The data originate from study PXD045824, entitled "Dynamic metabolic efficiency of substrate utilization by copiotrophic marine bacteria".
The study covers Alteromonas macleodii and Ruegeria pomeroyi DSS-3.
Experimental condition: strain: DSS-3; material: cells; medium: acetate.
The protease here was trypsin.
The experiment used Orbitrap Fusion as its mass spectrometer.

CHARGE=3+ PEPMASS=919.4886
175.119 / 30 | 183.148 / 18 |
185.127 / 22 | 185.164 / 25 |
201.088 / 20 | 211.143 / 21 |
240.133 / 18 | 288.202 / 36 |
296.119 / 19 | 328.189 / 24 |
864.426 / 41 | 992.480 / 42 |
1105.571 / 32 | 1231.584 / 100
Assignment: VLDILANAAATIAEGEVLQMTAASDLR
Assignment confidence: 60%
Measured neutral mass: 2755.444 Da
Fragment matches:
m/z 175.119: y1
m/z 185.127: int(LA)
m/z 185.164: a2
m/z 201.088: int(AE)
m/z 288.202: y2
m/z 328.189: b3
m/z 864.426: y8
m/z 992.480: y9
m/z 1105.571: y10